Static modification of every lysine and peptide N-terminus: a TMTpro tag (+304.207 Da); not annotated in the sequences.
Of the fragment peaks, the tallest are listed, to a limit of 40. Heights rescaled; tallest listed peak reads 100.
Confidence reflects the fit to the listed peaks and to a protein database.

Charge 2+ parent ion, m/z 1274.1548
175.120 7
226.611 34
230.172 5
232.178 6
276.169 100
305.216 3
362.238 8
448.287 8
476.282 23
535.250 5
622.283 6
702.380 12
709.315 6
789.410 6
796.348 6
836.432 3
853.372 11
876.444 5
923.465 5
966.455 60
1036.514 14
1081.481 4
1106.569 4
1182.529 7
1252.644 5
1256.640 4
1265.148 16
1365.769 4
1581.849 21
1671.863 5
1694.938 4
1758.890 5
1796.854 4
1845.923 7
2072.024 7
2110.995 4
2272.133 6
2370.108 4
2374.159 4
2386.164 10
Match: GNPESSGKTDLGSSSSGDTR, 99%
Modifications: only the fixed ones
Molecular formula: C90[13C]14H173N27[15N]4O42
Monoisotopic mass: 2546.2705 Da
Intensity explained: 82%
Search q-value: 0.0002
Protein match: G protein-regulated inducer of neurite outgrowth 1 (Gprin1, Q3UNH4)
Protein positions: 420-439
Neutral mass: 2546.295 Da
Residues the ladder does not order: P3-E4, G7-K8, S16-D18
Fragment ions:
  175.120 y1
  276.169 y2
  305.216 cleaved tag
  362.238 b1
  448.287 a2
  476.282 b2
  535.250 y5
  622.283 y6
  702.380 b4
  709.315 y7
  789.410 b5
  796.348 y8
  836.432 y14++
  853.372 y9
  876.444 b6
  923.465 y16++
  966.455 y10
  1036.514 y18++
  1081.481 y11
  1182.529 y12
  1265.148 prec-H2O++
  1365.769 b8
  1581.849 b10
  1671.863 y14
  1694.938 b11
  1758.890 y15
  1845.923 y16
  2072.024 y18
  2272.133 b18

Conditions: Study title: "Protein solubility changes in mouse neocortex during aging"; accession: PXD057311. Sample organism: Mus musculus. The sample: run type: fraction series; material: neocortex; fraction: basic pH fraction 54. Peptides were produced with trypsin as the protease. Recorded with HCD fragmentation (instrument: Orbitrap Exploris 480).